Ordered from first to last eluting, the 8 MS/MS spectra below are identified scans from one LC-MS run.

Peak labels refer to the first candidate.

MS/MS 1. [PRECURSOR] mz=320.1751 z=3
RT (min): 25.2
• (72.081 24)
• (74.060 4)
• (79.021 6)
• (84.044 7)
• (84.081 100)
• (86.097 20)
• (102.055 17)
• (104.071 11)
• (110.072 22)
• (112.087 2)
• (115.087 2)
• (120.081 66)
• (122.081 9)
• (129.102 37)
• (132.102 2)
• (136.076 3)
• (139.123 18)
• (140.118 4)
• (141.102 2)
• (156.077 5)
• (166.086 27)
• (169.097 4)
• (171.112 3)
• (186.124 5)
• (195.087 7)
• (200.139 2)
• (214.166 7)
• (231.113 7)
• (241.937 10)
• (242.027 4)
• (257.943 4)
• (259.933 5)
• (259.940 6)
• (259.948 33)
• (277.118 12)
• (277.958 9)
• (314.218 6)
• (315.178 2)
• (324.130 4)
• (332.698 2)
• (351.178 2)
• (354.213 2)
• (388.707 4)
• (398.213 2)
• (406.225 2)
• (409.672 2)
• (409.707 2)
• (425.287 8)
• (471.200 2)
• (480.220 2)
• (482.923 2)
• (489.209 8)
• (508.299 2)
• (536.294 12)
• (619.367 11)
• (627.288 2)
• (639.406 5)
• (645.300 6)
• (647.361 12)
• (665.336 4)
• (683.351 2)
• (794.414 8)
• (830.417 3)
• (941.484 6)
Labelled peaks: y1+ +F (166.09) | y4+ +GHE (489.21) | y6+ +GV (645.30) | y8+ +GK (830.42) | b2+ +KG (186.12) | b3+ +K (314.22) | b7++ (332.70) | y2-H2O+ (277.12) | y4-H2O+ (471.20) | y6-H2O+ (627.29) | b2-NH3+ (169.10) | b4-NH3+ (354.21) | b7-NH3+ (647.36) | b8-NH3++ (388.71) | internal-GHE (324.13) | internal-GVGH (351.18) | imm. V (72.08) | imm. E-H2O (84.04) | imm. K-NH3 (84.08) | imm. E (102.06) | imm. H (110.07) | imm. F (120.08)
Proposed peptides:
1. KGKGVGHEF [99%]
Mods: none | Error: +0.3 ppm | Share of listed intensity explained: 53% | Cleavages seen: 6 of 8 | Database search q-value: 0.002 | Source protein: Ral GTPase-activating protein subunit alpha-1 (RALGAPA1, Q6GYQ0) | Observed mass: 957.503 Da

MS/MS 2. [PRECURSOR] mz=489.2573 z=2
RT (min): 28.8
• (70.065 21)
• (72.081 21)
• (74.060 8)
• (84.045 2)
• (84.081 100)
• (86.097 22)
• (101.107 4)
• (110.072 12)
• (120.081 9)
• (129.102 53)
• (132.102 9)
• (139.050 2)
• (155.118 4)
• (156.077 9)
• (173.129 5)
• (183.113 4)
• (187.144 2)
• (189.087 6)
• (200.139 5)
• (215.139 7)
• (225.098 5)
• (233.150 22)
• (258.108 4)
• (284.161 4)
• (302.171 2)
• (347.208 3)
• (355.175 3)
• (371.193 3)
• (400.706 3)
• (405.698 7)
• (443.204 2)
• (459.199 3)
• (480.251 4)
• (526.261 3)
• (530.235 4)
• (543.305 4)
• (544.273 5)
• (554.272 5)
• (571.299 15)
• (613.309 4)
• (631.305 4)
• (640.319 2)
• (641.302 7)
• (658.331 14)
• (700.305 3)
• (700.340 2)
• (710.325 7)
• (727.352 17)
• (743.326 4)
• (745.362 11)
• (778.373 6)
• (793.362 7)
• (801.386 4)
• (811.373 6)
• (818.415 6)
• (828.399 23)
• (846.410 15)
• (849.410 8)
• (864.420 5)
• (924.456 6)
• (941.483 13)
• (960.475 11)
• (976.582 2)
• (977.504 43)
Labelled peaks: y1+ +L (132.10) | y2+ +T (233.15) | y5+ +HSS (544.27) | y6+ +S (631.31) | y7+ +F (778.37) | y8+ +A (849.41) | b2+ +KA (200.14) | b3+ +F (347.21) | b5+ +SH (571.30) | b6+ +S (658.33) | b7+ +S (745.36) | b8+ +T (846.41) | y2-H2O+ (215.14) | y3-H2O+ (302.17) | y5-H2O+ (526.26) | b2-NH3+ (183.11) | b5-NH3+ (554.27) | b6-H2O+ (640.32) | b6-NH3+ (641.30) | b7-H2O+ (727.35) | b8-H2O+ (828.40) | a1+ (101.11) | a5+ (543.31) | a8+ (818.42) | precursor-H2O++ (480.25) | precursor+ (977.50) | internal-AFSH (443.20) | internal-FSHS (459.20) | imm. T (74.06) | imm. K-NH3 (84.08) | imm. L/I (86.10) | imm. H (110.07) | imm. F (120.08)
Proposed peptides:
1. KAFSHSSTL [99%]
Mods: none | Error: +2.3 ppm | Share of listed intensity explained: 64% | Cleavages seen: 8 of 8 | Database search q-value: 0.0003 | Source protein: Zinc finger protein 91 (ZNF91, Q05481) | Observed mass: 976.500 Da

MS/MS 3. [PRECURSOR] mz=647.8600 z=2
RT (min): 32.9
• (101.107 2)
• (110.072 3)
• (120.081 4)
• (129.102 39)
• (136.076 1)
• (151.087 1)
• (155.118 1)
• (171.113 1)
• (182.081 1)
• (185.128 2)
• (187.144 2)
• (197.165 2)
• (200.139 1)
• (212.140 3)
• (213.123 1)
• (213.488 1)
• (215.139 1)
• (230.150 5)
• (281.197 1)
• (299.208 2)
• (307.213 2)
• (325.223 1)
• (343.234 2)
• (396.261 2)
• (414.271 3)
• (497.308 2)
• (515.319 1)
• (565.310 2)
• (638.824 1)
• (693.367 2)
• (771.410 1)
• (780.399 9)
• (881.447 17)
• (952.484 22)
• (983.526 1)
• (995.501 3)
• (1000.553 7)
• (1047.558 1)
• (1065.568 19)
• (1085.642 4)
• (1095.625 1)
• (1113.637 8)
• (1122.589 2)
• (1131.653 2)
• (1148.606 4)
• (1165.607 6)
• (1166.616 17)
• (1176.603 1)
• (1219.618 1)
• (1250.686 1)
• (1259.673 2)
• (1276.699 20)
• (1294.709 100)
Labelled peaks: y1+ +Y (182.08) | y4+ +NRI (565.31) | y5+ +Q (693.37) | y6+ +S (780.40) | y7+ +T (881.45) | y8+ +A (952.48) | y9+ +I (1065.57) | y10+ +T (1166.62) | b2+ +KT (230.15) | b3+ +I (343.23) | b4+ +A (414.27) | b5+ +T (515.32) | b9+ (1000.55) | b10+ +I (1113.64) | y9-H2O+ (1047.56) | y10-H2O+ (1148.61) | b2-H2O+ (212.14) | b2-NH3+ (213.12) | b3-H2O+ (325.22) | b4-H2O+ (396.26) | b5-H2O+ (497.31) | b9-NH3+ (983.53) | b10-H2O+ (1095.63) | a1+ (101.11) | a10+ (1085.64) | precursor+ (1294.71) | imm. Y (136.08)
Proposed peptides:
1. KTIATSQNRIY [99%]
Mods: none | Error: +1.0 ppm | Share of listed intensity explained: 70% | Cleavages seen: 9 of 10 | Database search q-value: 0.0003 | Source protein: Prohibitin-2 (PHB2, Q99623) | Observed mass: 1293.705 Da

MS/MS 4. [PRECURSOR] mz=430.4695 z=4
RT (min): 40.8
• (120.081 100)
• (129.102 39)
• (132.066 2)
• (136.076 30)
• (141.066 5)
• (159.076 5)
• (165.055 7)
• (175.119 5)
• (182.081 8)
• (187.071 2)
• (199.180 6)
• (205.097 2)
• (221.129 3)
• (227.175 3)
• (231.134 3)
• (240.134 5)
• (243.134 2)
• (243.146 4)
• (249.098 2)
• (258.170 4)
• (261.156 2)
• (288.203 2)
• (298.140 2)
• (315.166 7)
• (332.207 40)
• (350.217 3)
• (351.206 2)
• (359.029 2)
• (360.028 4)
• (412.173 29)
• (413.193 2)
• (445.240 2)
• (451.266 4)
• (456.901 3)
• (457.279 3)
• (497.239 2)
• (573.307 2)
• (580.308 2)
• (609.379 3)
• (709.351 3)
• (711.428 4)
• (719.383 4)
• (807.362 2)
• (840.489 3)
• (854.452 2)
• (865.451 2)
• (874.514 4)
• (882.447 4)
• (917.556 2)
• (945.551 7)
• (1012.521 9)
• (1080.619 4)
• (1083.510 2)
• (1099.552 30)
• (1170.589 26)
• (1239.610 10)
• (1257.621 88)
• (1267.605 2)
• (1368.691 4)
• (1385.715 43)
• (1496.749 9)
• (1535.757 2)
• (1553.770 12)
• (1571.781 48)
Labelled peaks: y1+ +R (175.12) | y2+ +I (288.20) | y3+ +Y (451.27) | y4+ +E (580.31) | y5+ +E (709.35) | y6+ +R (865.45) | y7+ +F (1012.52) | y8+ +S (1099.55) | y9+ +A (1170.59) | y10+ +S (1257.62) | y11+ +K (1385.72) | y13+ +GE (1571.78) | b2+ +FG (205.10) | y10-H2O+ (1239.61) | y11-NH3+ (1368.69) | y12-H2O+ (1496.75) | y13-H2O+ (1553.77) | b9-NH3++ (497.24) | internal-SA-H2O (141.07) | internal-SA (159.08) | internal-GE (187.07) | internal-GEK (315.17) | imm. F (120.08) | imm. Y (136.08)
Proposed peptides:
1. FGEKSASFREEYIR [99%]
Mods: none | Error: +3.8 ppm | Share of listed intensity explained: 66% | Cleavages seen: 13 of 13 | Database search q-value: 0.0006 | Source protein: Plasminogen activator inhibitor 2 (SERPINB2, P05120) | Observed mass: 1717.849 Da

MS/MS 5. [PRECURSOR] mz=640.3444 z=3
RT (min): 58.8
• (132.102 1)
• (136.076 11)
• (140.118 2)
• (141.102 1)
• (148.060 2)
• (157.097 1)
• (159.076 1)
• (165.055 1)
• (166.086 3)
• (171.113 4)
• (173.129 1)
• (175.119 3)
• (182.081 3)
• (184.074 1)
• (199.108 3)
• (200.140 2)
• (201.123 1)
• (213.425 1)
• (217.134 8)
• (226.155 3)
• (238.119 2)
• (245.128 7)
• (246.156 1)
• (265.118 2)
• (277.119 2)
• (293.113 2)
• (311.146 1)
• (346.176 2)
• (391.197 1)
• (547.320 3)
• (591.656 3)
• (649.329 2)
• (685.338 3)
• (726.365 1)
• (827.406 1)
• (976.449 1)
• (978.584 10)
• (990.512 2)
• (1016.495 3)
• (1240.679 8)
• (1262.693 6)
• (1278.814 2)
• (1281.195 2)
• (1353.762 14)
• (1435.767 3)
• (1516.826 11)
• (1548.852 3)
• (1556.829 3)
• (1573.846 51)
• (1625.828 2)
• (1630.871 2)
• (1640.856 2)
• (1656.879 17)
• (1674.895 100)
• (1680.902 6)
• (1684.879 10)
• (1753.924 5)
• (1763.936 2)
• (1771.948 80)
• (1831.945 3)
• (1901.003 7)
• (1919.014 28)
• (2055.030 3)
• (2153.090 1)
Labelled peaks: y1+ +R (175.12) | y2+ +A (246.16) | y5+ +TTV (547.32) | y8+ +RFK (978.58) | y10+ +FD (1240.68) | y11+ +I (1353.76) | y12+ +Y (1516.83) | y13+ +G (1573.85) | y14+ +T (1674.90) | y15+ +P (1771.95) | b2+ +FP (245.13) | b3+ +T (346.18) | y13-NH3+ (1556.83) | y14-H2O+ (1656.88) | y15-H2O+ (1753.92) | a2+ (217.13) | precursor+ (1919.01) | internal-TG (159.08) | internal-VA (171.11) | internal-TV-CO (173.13) | internal-PT (199.11) | internal-TV (201.12) | imm. Y (136.08)
Proposed peptides:
1. FPTGYIFDRFKTTVAR [99%]
Mods: none | Error: +0.7 ppm | Share of listed intensity explained: 78% | Cleavages seen: 10 of 15 | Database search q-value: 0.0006 | Source protein: Equilibrative nucleobase transporter 1 (SLC43A3, Q8NBI5) | Observed mass: 1918.011 Da

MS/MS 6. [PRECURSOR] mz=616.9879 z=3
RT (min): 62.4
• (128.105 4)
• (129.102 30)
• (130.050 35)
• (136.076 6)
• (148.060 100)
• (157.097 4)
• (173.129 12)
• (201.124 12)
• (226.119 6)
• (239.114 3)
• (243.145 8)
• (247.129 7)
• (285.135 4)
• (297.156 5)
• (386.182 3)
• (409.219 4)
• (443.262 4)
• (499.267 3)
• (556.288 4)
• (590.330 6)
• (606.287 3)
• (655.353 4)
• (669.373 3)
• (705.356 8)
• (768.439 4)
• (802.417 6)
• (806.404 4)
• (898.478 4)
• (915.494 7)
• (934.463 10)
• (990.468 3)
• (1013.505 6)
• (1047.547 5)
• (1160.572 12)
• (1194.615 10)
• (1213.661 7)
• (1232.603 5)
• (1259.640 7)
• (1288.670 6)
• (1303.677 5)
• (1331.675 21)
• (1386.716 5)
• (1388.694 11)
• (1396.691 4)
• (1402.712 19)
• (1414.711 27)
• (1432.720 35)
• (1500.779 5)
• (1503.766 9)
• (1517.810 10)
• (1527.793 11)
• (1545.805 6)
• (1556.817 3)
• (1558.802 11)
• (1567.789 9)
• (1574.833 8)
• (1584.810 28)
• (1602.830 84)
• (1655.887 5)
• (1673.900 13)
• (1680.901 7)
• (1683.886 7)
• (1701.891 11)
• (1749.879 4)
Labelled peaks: y1+ +E (148.06) | y2+ +V (247.13) | y7+ (802.42) | y8+ +L (915.49) | y15+ (1749.88) | b2+ +VT (201.12) | b4+ +NK (443.26) | b5+ +F (590.33) | b6+ +D (705.36) | b7+ +T (806.40) | b8+ +Q (934.46) | b9+ +L (1047.55) | b10+ +F (1194.62) | b11+ +H (1331.68) | b12+ +T (1432.72) | b13+ +I (1545.81) | b14+ +G (1602.83) | b15+ +V (1701.89) | y1-H2O+ (130.05) | y12-H2O+ (1388.69) | b3-H2O+ (297.16) | b12-H2O+ (1414.71) | b13-H2O+ (1527.79) | b14-H2O+ (1584.81) | b15-H2O+ (1683.89) | a2+ (173.13) | a11+ (1303.68) | a13+ (1517.81) | a14+ (1574.83) | a15+ (1673.90) | internal-GV-CO (129.10) | internal-GV (157.10) | internal-HT (239.11) | internal-NK (243.15) | internal-FH (285.14) | internal-FHT (386.18) | internal-HTIG (409.22) | internal-LFHT (499.27)
Proposed peptides:
1. VTNKFDTQLFHTIGVE [99%]
Mods: none | Error: +0.1 ppm | Share of listed intensity explained: 78% | Cleavages seen: 14 of 15 | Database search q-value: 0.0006 | Source protein: Ras-related protein Rab-9A (RAB9A, P51151) | Observed mass: 1847.942 Da

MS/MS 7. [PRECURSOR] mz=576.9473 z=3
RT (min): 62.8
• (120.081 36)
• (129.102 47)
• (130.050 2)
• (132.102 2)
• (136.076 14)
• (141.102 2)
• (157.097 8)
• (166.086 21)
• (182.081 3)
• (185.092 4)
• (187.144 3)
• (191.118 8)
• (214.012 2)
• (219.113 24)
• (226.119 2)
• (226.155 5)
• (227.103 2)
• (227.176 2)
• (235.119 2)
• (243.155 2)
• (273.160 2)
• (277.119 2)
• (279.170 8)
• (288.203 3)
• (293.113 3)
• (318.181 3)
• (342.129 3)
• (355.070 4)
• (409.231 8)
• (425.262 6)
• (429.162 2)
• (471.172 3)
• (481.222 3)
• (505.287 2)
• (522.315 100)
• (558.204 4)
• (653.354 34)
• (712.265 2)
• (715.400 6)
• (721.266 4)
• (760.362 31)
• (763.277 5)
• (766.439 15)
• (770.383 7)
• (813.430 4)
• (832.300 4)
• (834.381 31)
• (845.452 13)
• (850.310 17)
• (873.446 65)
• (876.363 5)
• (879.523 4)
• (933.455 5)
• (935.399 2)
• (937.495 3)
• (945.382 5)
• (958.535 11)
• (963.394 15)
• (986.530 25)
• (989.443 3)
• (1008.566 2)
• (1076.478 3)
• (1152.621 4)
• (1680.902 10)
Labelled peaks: y1+ +I (132.10) | y2+ +R (288.20) | y3+ +H (425.26) | y4+ +P (522.32) | y5+ +M (653.35) | y6+ +L (766.44) | y7+ +L (879.52) | y8+ +E (1008.57) | b2+ +SP (185.09) | b4+ +ED (429.16) | b5+ +E (558.20) | b6+ +Y (721.27) | b7+ +E (850.31) | b8+ +L (963.39) | b9+ +L (1076.48) | y4-NH3+ (505.29) | b7-H2O+ (832.30) | b8-H2O+ (945.38) | a2+ (157.10) | a8+ (935.40) | internal-PED (342.13) | internal-PEDE (471.17) | internal-PEDEYE (763.28) | imm. Y (136.08)
Proposed peptides:
1. SPEDEYELLMPHRI [99%]
Mods: none | Error: +0.7 ppm | Share of listed intensity explained: 38% | Cleavages seen: 11 of 13 | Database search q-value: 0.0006 | Source protein: Germinal center-associated signaling and motility protein (GCSAM, Q8N6F7) | Observed mass: 1727.820 Da

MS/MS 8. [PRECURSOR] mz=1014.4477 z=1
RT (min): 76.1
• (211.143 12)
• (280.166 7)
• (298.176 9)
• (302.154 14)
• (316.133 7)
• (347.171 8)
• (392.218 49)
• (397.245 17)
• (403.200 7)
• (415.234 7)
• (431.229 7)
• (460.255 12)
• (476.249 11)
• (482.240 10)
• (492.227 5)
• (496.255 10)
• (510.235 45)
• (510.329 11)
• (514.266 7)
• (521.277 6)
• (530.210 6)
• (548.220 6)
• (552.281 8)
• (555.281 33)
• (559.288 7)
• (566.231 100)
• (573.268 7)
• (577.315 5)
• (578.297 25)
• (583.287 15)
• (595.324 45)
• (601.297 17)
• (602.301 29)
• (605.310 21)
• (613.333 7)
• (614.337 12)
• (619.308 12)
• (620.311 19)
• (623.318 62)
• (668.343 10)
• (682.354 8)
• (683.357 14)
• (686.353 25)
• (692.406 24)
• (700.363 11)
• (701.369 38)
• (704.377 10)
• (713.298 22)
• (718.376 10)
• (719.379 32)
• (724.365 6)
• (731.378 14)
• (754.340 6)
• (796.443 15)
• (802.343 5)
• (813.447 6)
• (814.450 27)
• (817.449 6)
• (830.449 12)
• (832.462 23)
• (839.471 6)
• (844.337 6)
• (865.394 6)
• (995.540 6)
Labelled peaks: y5+ (566.23) | y6+ +F (713.30) | y7+ +M (844.34) | b3+ +AVM (302.15) | b8+ (865.39) | y5-H2O+ (548.22)
Proposed peptides:
1. AVMFPMSTM [90%]
Mods: none | Error: +2.0 ppm | Share of listed intensity explained: 15% | Cleavages seen: 4 of 8 | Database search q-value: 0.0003 | Source protein: MAP7 domain-containing protein 3 (MAP7D3, Q8IWC1) | Observed mass: 1013.440 Da

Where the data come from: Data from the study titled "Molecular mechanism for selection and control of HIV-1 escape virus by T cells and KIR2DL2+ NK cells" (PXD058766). Species listed for the study: Homo sapiens and Human immunodeficiency virus 1. Recorded for this sample: strain: CD4.221-C*12:02; material: B lymphoblastoid cells; treatment: HIV-1 NL4-3 PolV472A infection; genotype: virus Pol V472A mutant; time: 3 days post infection; extract: HLA class I peptides (W6/32 immunoprecipitation); fraction: even fraction pool. No protease was added before measurement. Instrument of acquisition: Q Exactive HF.